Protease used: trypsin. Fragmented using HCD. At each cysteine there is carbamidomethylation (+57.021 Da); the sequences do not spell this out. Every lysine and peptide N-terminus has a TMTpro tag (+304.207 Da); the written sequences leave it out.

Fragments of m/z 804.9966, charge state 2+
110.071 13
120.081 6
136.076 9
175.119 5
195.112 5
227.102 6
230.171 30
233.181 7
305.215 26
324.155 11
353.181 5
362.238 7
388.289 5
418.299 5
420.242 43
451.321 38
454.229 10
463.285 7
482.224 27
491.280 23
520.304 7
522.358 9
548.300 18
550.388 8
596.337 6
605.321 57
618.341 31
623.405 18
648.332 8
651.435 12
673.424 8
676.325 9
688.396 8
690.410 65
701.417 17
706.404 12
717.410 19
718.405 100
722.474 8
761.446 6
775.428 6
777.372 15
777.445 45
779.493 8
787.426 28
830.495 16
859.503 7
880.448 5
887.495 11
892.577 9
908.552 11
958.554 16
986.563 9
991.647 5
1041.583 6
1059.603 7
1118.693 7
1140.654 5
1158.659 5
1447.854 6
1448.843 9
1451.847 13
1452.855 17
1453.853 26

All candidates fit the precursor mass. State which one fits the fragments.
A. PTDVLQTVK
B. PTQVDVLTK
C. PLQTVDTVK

A, namely PTDVLQTVK. Series b and y, matched ions: 12 for A, 2 for B and 6 for C.

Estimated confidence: 99%
Fragment annotation: 451.32 y1 +K, 550.39 y2 +V, 651.44 y3 +T, 779.49 y4 +Q, 892.58 y5 +L, 991.65 y6 +V, 618.34 b3 +PTD, 717.41 b4 +V, 830.50 b5 +L, 958.55 b6 +Q, 1059.60 b7 +T, 1158.66 b8 +V, 1041.58 b7-H2O, 1140.65 b8-H2O, 305.22 whole tag